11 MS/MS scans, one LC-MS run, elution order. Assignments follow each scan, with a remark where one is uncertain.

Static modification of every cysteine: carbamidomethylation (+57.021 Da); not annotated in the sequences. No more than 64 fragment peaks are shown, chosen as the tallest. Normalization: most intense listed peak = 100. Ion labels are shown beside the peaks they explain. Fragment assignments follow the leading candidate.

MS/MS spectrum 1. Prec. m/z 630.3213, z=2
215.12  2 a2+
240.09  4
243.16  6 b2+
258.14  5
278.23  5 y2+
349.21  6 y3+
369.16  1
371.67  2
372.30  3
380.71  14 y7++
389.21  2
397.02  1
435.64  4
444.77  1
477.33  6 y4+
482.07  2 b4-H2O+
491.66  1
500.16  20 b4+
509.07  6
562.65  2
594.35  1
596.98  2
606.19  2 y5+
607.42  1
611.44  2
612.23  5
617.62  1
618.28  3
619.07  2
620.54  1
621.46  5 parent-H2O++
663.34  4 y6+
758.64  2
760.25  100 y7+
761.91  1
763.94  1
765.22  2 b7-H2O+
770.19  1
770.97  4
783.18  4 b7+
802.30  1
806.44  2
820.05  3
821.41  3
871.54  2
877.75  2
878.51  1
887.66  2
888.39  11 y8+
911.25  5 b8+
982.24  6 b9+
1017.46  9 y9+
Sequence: LEEQPGEQAPR[Label:13C(6)] (almost certain)
Calculated mass: 1258.6249 Da
Order taken from the database: L1-E2, P10-R11

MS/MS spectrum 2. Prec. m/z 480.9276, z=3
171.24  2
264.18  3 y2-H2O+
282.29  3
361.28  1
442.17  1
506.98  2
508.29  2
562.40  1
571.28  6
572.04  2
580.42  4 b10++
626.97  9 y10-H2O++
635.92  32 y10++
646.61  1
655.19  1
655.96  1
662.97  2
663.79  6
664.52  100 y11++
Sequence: IGEEEIQK[Label:13C(6)]PEEK[Label:13C(6)] (almost certain)
Calculated mass: 1439.7546 Da
Order taken from the database: E3-E10, E11-K12

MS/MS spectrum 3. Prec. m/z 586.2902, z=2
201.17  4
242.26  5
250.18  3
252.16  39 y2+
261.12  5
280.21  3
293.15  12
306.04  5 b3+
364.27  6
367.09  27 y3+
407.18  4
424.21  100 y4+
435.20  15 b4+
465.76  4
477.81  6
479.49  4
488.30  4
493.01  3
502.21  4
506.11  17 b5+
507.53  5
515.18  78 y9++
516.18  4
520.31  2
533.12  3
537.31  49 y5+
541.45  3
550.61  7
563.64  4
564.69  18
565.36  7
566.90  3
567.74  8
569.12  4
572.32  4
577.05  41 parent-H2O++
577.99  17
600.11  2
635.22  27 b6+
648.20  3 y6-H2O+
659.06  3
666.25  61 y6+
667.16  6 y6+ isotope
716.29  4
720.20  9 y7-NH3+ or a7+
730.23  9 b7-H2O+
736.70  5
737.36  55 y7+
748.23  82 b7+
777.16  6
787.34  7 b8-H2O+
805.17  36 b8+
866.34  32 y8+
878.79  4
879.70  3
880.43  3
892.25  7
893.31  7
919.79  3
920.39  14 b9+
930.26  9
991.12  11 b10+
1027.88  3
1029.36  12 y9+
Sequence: AAYEAELGDAR[Label:13C(6)] (almost certain)
Calculated mass: 1170.5612 Da
Order taken from the database: none

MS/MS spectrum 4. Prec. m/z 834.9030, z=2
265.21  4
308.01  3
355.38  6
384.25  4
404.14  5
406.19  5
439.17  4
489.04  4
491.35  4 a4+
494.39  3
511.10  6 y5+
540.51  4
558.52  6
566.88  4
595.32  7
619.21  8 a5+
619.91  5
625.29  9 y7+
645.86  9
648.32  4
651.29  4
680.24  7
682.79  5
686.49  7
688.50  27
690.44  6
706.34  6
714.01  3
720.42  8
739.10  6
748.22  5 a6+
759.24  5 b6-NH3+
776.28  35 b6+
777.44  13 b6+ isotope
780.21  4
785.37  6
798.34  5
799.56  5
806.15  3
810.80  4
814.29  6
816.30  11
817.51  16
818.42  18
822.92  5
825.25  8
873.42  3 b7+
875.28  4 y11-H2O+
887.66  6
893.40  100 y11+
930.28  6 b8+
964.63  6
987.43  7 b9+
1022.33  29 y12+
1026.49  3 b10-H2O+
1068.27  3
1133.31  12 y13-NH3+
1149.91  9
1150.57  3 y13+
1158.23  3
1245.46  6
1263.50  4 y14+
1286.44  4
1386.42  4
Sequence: YELLQEPGGGGGSGEGR[Label:13C(6)] (almost certain)
Calculated mass: 1667.7847 Da
Order taken from the database: Y1-L3, S13-R17

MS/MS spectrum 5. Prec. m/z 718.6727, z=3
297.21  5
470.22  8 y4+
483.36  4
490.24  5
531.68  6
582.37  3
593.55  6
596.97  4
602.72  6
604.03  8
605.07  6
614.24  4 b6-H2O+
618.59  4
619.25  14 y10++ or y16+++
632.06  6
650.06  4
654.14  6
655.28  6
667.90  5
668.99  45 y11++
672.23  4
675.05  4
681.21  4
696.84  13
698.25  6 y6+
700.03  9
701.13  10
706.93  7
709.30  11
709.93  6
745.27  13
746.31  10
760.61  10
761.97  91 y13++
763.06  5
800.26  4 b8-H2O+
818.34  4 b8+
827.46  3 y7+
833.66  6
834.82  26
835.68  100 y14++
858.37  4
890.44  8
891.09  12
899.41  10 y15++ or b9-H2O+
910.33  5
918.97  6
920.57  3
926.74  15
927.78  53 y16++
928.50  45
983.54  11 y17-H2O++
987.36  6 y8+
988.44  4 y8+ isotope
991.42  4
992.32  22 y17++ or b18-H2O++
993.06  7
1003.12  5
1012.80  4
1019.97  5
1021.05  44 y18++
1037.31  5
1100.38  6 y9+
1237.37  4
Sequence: LGEGQFGEVHLCEVEGMEK[Label:13C(6)] (almost certain)
Calculated mass: 2152.9865 Da
Order taken from the database: G2-E3, G4-Q5, G7-E8, V9-H10, V14-E15, G16-K19

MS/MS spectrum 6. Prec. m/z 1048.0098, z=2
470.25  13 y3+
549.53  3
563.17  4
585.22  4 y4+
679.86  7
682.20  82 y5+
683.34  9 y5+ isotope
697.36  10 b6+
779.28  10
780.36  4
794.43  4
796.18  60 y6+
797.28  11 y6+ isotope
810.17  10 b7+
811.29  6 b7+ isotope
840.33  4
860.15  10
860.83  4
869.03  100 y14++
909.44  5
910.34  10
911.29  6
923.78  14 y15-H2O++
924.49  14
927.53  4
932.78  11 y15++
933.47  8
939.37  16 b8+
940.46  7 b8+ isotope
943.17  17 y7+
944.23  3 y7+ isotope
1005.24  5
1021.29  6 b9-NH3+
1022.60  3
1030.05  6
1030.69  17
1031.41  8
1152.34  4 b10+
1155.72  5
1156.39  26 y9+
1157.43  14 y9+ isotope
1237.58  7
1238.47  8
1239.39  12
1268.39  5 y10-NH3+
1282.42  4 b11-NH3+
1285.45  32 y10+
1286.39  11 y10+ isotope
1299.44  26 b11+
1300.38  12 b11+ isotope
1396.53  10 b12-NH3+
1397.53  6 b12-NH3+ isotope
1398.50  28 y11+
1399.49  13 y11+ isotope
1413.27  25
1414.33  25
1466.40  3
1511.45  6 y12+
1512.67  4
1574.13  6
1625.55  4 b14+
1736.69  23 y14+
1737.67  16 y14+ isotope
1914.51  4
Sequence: VMQPQILEVNFNPDCER[Label:13C(6)] (almost certain)
Calculated mass: 2093.9970 Da
Order taken from the database: V1-M2, P4-Q5, V9-N10, C15-R17

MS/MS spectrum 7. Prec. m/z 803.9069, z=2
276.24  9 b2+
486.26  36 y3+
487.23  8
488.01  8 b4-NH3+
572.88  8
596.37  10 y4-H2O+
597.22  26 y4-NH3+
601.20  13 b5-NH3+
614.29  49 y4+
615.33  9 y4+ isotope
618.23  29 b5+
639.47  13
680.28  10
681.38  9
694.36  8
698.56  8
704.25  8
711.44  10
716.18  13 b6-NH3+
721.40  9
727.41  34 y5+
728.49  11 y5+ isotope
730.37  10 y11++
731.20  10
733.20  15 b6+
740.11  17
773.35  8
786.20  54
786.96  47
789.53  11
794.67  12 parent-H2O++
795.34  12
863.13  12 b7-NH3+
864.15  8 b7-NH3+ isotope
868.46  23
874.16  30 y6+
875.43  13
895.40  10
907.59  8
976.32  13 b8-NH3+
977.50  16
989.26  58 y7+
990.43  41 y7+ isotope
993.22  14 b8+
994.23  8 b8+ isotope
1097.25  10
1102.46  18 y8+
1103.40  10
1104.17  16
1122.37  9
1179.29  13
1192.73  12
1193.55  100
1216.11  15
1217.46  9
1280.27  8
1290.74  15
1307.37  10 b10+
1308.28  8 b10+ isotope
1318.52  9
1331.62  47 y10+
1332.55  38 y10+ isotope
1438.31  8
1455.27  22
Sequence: FQDNLDFIQWFK[Label:13C(6)] (almost certain)
Calculated mass: 1605.7923 Da
Order taken from the database: D3-N4, F11-K12

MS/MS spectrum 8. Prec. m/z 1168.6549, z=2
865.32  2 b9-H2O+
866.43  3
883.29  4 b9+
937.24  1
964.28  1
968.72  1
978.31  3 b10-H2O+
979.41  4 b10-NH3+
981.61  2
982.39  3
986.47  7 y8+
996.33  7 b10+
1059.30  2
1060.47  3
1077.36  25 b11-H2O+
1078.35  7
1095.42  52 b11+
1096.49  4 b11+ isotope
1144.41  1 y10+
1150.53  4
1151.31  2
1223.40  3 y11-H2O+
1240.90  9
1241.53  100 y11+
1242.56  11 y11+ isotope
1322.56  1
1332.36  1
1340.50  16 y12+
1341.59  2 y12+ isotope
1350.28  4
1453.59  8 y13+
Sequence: GTVLLADNVIVPGTPDFLAYVR[Label:13C(6)] (about even)

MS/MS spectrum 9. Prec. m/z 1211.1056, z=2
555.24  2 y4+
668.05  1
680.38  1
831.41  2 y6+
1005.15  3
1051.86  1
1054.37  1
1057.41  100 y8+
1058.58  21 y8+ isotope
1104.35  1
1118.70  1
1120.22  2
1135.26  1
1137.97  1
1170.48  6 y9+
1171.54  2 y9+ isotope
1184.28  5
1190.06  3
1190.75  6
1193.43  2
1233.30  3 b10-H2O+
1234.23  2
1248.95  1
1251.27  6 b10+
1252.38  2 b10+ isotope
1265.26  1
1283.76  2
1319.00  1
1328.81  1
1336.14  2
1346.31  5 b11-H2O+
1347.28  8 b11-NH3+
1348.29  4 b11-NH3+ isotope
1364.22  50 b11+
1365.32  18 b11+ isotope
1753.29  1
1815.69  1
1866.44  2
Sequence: VFIMDNCEELIPEYLNFIR[Label:13C(6)] (highly likely)
Calculated mass: 2420.1852 Da
Order taken from the database: V1-L10, P12-E13, Y14-L15, N16-R19

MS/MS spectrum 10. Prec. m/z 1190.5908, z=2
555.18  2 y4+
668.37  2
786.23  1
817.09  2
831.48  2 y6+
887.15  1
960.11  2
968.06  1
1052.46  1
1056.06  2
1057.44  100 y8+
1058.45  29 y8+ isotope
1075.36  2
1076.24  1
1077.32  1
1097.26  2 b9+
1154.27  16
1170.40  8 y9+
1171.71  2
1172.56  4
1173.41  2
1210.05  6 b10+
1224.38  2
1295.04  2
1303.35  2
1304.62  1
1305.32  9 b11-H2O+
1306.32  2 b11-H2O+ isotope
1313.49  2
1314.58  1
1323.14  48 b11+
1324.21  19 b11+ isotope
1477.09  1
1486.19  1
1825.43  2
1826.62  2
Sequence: VFIMDSCDELIPEYLNFIR[Label:13C(6)] (highly likely)
Calculated mass: 2379.1586 Da
Order taken from the database: V1-E9, P12-E13, Y14-L15, N16-R19

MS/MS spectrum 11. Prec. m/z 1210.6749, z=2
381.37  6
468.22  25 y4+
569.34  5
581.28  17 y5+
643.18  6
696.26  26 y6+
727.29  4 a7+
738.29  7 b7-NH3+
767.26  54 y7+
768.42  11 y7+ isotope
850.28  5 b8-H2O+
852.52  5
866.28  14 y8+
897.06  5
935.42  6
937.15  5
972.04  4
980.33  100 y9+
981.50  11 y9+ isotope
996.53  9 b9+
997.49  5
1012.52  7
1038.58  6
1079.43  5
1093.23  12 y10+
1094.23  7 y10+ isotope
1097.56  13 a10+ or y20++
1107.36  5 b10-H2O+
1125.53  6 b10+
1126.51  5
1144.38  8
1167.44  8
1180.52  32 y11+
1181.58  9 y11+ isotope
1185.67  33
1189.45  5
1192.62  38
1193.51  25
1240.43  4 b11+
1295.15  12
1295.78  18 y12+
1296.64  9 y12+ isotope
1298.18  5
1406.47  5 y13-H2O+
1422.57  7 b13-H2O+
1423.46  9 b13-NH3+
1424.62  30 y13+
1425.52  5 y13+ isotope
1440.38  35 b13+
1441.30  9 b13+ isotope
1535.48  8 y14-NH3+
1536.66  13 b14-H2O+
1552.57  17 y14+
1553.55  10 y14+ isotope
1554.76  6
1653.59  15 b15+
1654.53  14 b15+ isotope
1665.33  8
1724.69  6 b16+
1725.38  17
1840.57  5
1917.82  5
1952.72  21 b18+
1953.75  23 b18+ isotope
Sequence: IISLSQLLQEDSLNVADLSSLR[Label:13C(6)] (almost certain)
Calculated mass: 2419.3265 Da
Order taken from the database: I1-L8, S19-R22

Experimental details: Organism: Mus musculus. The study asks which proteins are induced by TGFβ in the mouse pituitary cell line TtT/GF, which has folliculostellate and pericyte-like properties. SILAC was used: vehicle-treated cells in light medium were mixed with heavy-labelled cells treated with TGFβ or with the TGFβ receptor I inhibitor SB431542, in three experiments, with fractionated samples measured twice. The digestion used trypsin. The measurements were made on LTQ Orbitrap. The fragment scans are low resolution (about ±0.5 m/z).